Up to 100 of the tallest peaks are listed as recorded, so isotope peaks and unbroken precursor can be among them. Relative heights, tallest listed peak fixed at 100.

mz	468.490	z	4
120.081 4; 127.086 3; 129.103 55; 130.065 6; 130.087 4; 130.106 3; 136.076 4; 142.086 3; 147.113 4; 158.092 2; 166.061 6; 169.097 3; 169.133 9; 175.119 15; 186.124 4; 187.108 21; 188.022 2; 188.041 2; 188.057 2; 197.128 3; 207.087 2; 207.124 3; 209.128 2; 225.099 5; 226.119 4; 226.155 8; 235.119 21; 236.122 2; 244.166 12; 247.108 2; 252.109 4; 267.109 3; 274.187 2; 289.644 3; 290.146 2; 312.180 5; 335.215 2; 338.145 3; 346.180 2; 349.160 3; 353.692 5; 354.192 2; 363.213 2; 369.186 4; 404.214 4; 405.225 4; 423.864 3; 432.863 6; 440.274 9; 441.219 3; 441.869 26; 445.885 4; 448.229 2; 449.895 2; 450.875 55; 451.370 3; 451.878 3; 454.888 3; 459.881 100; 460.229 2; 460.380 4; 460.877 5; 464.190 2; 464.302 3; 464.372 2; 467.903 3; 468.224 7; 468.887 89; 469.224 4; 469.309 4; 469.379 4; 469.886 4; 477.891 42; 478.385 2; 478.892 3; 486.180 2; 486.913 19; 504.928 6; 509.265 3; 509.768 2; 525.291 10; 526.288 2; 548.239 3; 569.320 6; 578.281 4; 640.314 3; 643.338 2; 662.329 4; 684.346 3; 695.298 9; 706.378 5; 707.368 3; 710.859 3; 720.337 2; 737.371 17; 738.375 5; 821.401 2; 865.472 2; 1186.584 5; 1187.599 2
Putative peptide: DVKPHNVM[Oxidation]IDHEHRK
Confidence: 0.90
Mods: oxidation on M8
Molecular formula: C79H127N27O24S
Monoisotopic mass: 1869.9268 Da
Explained intensity: 21%
Precursor neutral mass: 1869.931 Da
Peak identities:
- y1-H2O, 129.103
- y1-NH3, 130.087
- y1-H2O iso1, 130.106
- y1, 147.113
- a2, 187.108
- b6^2, 346.180
- y5^2, 353.692
- y5^2 iso1, 354.192
- y3, 440.274
- b8-H2O^2, 460.229
- b12^3, 477.891
- y4, 569.320
- y5, 706.378
- y6, 821.401

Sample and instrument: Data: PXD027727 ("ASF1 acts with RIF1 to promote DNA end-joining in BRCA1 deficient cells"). Sample from Homo sapiens. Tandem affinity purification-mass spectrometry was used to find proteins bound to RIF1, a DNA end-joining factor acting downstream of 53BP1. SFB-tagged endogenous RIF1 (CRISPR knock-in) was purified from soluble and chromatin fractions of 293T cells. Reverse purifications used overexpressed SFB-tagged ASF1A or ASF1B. The sample: strain: HEK293T; material: cells; genotype: overexpression of SFB-tagged ASF1A; treatment: bait: SFB-ASF1A; extract: tandem affinity purification. Digested with trypsin. Tandem mass spectra were obtained on Q Exactive HF by means of HCD fragmentation.